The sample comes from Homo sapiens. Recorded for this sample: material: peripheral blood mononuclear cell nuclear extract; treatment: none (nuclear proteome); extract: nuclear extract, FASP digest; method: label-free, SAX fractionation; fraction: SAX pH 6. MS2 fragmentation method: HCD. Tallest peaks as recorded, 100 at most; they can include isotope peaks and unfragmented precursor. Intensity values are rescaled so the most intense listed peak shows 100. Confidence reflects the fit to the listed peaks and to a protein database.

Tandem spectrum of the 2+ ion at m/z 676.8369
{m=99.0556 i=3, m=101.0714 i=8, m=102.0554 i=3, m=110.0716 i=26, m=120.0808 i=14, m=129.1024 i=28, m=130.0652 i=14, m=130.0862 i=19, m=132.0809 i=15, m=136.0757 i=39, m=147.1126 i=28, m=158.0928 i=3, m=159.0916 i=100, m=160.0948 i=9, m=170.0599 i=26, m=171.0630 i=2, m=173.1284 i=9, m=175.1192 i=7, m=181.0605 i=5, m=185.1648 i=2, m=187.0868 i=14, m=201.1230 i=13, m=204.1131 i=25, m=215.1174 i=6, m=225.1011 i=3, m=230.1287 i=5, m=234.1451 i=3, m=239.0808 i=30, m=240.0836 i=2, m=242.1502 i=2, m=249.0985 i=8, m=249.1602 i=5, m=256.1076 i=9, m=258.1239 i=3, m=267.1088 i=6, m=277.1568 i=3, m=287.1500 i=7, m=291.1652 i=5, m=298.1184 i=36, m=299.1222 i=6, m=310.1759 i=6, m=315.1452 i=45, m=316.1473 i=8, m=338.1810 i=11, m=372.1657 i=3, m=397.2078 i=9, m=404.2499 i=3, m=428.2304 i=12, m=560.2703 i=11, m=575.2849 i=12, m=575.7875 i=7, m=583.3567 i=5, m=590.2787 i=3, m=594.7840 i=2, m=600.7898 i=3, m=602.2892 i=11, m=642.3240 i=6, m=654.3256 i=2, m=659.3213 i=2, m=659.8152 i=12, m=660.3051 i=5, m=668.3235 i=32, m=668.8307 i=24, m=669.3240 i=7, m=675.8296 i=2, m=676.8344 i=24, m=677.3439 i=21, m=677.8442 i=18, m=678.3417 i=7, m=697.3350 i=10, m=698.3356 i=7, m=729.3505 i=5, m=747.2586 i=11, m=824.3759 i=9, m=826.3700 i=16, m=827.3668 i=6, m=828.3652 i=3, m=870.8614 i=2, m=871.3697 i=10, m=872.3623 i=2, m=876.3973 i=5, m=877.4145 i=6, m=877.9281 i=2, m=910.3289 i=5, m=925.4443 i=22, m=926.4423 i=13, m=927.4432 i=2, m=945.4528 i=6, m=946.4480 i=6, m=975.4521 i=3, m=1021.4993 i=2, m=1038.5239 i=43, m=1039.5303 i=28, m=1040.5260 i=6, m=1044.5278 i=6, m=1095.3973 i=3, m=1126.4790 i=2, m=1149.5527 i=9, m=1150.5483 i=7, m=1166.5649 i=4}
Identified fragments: 101.0714 immonium Q | 102.0554 immonium E | 110.0716 immonium H | 129.1024 y(1)-H2O | 130.0862 y(1)-NH3 | 136.0757 immonium Y | 147.1126 y(1) | 159.0916 immonium W | 160.0948 immonium W isotope | 242.1502 int QL | 249.0985 int EH-H2O | 267.1088 int EH | 287.1500 a(2) | 298.1184 b(2)-NH3 | 299.1222 b(2)-NH3 isotope | 310.1759 y(2) | 315.1452 b(2) | 316.1473 b(2) isotope | 397.2078 y(3) | 428.2304 b(3) | 560.2703 y(4) | 575.2849 y(9)-NH3^2+ | 575.7875 y(9)-NH3^2+ isotope | 668.3235 precursor-NH3^2+ | 668.8307 precursor-NH3^2+ isotope | 676.8344 precursor^2+ | 697.3350 y(5) | 698.3356 y(5) isotope | 826.3700 y(6) | 827.3668 y(6) isotope | 828.3652 y(6) 2nd isotope | 925.4443 y(7) | 926.4423 y(7) isotope | 927.4432 y(7) 2nd isotope | 1021.4993 y(8)-NH3 | 1038.5239 y(8) | 1039.5303 y(8) isotope | 1040.5260 y(8) 2nd isotope | 1149.5527 y(9)-NH3 | 1150.5483 y(9)-NH3 isotope
Possible identities:
1. WQLVEHYSYK (99%)
Mods: none
Molecular formula: C65H89N15O17
Matched intensity: 61%
Source protein: Tyrosine-protein kinase SYK (SYK, P43405)
Taxon: Homo sapiens
Observed mass: 1351.659 Da